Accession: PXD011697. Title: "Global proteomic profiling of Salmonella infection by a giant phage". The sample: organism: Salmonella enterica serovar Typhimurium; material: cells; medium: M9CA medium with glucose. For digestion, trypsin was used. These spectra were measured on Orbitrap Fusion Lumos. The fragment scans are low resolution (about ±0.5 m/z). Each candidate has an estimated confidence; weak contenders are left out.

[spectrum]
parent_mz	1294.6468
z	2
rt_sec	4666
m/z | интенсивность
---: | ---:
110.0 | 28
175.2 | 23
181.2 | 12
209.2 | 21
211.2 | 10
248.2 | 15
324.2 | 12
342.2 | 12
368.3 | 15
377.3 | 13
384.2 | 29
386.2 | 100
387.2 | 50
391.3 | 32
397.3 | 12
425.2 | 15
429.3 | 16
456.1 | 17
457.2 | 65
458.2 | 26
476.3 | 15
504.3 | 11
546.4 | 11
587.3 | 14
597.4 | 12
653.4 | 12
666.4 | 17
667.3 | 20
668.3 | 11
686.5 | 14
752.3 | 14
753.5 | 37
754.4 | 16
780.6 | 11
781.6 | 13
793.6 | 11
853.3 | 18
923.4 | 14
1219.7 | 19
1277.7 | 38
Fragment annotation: 110.0 imm H; 248.2 y2; 368.3 b3-18; 377.3 y3; 386.2 b3; 429.3 a4; 457.2 b4; 458.2 b4 iso1; 666.4 y6 or y13-18(2+); 667.3 b6; 668.3 b6 iso1; 752.3 y15(2+) or a7; 753.5 y7; 754.4 y7 iso1; 780.6 b7; 923.4 y9
Putative peptide: TFHAPLIM(+15.99)GTPGLELAAVSSSDETK
Confidence: 90%
Modifications: oxidation on M8 | Cleavages seen: 8 of 24 | Precursor neutral mass: 2587.279 Da